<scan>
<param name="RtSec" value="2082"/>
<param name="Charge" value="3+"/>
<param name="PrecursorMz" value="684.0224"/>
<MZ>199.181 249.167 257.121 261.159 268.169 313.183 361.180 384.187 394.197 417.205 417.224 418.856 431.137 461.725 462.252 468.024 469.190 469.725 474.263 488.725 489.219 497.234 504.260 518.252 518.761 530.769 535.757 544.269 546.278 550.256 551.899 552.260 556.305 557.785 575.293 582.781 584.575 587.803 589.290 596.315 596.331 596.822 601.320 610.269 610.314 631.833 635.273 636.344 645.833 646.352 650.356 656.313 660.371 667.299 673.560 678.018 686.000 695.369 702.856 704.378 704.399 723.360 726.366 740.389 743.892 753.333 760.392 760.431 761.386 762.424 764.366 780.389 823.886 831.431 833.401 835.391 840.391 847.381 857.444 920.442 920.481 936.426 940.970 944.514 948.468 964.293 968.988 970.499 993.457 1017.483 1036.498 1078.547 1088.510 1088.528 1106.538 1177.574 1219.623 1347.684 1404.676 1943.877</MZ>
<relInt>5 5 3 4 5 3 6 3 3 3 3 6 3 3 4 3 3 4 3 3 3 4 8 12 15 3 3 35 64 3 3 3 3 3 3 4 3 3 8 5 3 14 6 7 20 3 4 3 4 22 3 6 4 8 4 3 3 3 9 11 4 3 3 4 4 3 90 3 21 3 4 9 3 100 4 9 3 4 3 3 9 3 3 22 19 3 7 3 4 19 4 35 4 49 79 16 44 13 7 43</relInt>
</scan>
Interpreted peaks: {"361.18": "y3 +GER", "646.35": "y6 +VSV", "760.39": "y8 +GG", "831.43": "y9 +A", "944.51": "y10 +L", "968.99": "y21++", "313.18": "b4", "610.27": "b6 +C[+57.0215]H", "723.36": "b7 +L", "780.39": "b8 +G", "948.47": "b10 +PA", "518.25": "b11++ +S", "1106.54": "b12 +A", "1219.62": "b13 +L", "610.31": "b13++", "645.83": "b14++ +A", "1347.68": "b15 +G", "702.86": "b16++ +G", "1017.48": "b11-H2O", "1088.53": "b12-H2O", "920.48": "a10", "1078.55": "a12", "678.02": "p-H2O+++"}
Possible sequences:
* LGAAC[+57.0215]HLGPASALAGGVSVGER (99%)
Mods: carbamidomethylation on C5; Elemental formula: C86H144N28O28S; Calculated monoisotopic mass: 2049.0426 Da; Precursor error: +1.4 ppm; Explained intensity: 55%; Backbone bonds with an ion: 13 of 21; Source protein: UDP-perosamine 4-acetyl transferase PerB (perB, A0A0H3C781); Protein's organism: Caulobacter vibrioides; Neutral mass: 2049.045 Da; Residues the ladder does not order: G2-A4, C5-H6, P9-A10, V17-V19, G20-R22

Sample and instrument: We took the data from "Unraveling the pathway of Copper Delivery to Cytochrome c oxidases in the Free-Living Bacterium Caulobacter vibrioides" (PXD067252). The specimen is from Caulobacter vibrioides NA1000. Experimental condition: strain: NA1000; material: whole cells. Protein cleavage by trypsin. Spectra from timsTOF Pro.